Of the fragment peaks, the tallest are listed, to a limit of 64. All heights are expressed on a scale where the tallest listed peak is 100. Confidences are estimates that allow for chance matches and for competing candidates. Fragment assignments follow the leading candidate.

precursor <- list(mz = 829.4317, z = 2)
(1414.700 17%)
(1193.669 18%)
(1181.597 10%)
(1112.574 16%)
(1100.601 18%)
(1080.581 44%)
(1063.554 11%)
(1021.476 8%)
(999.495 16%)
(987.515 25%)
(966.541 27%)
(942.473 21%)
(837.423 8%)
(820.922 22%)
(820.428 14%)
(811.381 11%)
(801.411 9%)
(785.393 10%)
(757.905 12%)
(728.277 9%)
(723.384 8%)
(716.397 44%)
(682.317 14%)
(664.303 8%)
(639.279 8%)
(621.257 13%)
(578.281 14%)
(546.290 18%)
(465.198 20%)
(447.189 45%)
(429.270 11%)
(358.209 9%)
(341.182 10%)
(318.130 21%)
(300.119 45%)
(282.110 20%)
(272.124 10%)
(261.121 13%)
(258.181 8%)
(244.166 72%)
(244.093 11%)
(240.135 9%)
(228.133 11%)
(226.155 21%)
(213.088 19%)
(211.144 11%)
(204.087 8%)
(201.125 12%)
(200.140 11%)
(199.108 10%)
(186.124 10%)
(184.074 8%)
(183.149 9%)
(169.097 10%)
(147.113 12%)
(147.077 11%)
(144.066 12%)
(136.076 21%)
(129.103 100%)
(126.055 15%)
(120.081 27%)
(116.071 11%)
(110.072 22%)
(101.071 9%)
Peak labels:
m/z 147.113: y1+
m/z 244.166: y2+
m/z 358.209: y3+
m/z 546.290: y5+
m/z 716.397: y7+
m/z 966.541: y9+
m/z 1080.581: y10+
m/z 1193.669: y11+
m/z 757.905: y14++
m/z 144.066: b1+
m/z 318.130: b3+
m/z 465.198: b4+
m/z 578.281: b5+
m/z 942.473: b8+
m/z 999.495: b9+
m/z 1112.574: b10+
m/z 1414.700: b13+
m/z 129.103: y1-H2O+
m/z 226.155: y2-H2O+
m/z 341.182: y3-NH3+
m/z 1063.554: y10-NH3+
m/z 213.088: b2-H2O+
m/z 300.119: b3-H2O+
m/z 447.189: b4-H2O+
m/z 811.381: b7-H2O+
m/z 1181.597: b11-H2O+
m/z 116.071: a1+
m/z 820.428: p-H2O++
m/z 820.922: p-NH3++
m/z 200.140: internal IN-CO
m/z 201.125: internal LS
m/z 228.133: internal IN
m/z 110.072: immonium H
m/z 120.081: immonium F
Likeliest peptide: (+42.01)-TSSFINHLGLSTNPK, probability 0.99
Elemental formula: C73H116N20O24 | Mass error: +1.0 ppm | Bonds covered: 11 of 14 | Protein match: ARL-6-interacting protein 1 homolog (LOC103516793, A0A3Q0J8Y4) | Residues: 2-16 | Taxon: Diaphorina citri | Order not fixed by the main ion series: H7-L8, S11-T12

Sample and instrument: Sample: Diaphorina citri. No protease digestion was performed before the peptides were measured. Data acquired on Orbitrap Fusion Lumos.